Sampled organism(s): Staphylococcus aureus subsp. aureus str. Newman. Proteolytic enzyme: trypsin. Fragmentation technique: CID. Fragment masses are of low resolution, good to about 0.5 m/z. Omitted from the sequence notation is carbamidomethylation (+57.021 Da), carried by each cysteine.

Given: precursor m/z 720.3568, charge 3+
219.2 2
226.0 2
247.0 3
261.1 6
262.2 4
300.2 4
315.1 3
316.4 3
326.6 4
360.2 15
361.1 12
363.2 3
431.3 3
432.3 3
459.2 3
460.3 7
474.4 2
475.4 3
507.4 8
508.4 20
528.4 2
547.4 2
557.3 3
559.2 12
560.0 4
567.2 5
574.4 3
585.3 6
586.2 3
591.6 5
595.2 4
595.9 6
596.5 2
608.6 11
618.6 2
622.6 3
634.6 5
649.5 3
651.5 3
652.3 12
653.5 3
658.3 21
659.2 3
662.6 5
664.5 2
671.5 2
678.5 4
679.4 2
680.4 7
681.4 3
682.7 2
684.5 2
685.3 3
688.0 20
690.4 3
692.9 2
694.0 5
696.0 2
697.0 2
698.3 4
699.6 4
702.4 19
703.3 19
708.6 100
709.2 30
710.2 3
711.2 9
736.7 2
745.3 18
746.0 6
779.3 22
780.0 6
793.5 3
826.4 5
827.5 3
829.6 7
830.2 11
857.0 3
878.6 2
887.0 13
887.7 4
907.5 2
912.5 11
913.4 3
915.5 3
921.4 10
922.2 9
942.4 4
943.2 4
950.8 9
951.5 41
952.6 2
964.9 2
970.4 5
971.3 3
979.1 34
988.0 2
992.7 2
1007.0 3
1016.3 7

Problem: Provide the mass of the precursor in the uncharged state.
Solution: 2158.049 Da, which is the difference m/z − 1.00728 multiplied by 3.

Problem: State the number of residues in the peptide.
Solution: The peptide is 18 residues long.

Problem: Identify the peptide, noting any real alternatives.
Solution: QEENTIEVVR[Label:13C(6)15N(4)]PSDSK[Label:13C(6)15N(2)]EDR[Label:13C(6)15N(4)] - 0.99

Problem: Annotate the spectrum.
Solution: 300.2 = y(2)+ | 559.2 = y(9)++ | 608.6 = y(10)++ | 652.3 = y(5)+ | 658.3 = y(11)++ | 688.0 = b(12)-H2O++ | 745.3 = b(13)-H2O++ | 779.3 = y(13)++ | 830.2 = y(14)++ | 887.0 = y(15)++ | 951.5 = y(8)+ or y(16)++ | 979.1 = b(17)-H2O++

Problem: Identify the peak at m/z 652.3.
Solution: The peak at m/z 652.3 comes from y(5)+, that is, the last 5 residues (SKEDR), charge 1+.